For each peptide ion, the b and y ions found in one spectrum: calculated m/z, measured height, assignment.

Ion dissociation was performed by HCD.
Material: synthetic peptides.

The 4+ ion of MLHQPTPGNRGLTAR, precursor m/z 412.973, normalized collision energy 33
175.119=0.090 "y1+"
245.132=0.010 "b2+"
246.156=0.010 "y2+"
255.628=0.010 "b4++"
314.514=0.040 "y9+++"
347.204=0.010 "y3+"
382.191=0.060 "b3+"
422.741=0.110 "y8++"
471.267=1.000 "y9++"
510.249=0.070 "b4+"
517.309=0.060 "y5+"
521.791=0.020 "y10++"
570.318=0.090 "y11++"
634.347=0.030 "y12++"

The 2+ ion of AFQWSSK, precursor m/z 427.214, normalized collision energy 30
147.113=0.271 "y1+"
219.113=0.388 "b2+"
234.145=0.376 "y2+"
318.161=0.024 "y5++"
321.177=0.670 "y3+"
347.171=0.106 "b3+"
391.695=0.118 "y6++"
507.256=0.965 "y4+"
635.315=1.000 "y5+"
782.383=0.365 "y6+"

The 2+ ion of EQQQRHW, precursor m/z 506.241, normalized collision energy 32
205.097=0.300 "y1+"
258.108=0.210 "b2+"
342.156=0.410 "y2+"
377.691=0.160 "y5++"
404.196=0.320 "b6++"
498.257=0.320 "y3+"
626.316=0.480 "y4+"
670.327=0.460 "b5+"
754.374=1.000 "y5+"
807.386=0.340 "b6+"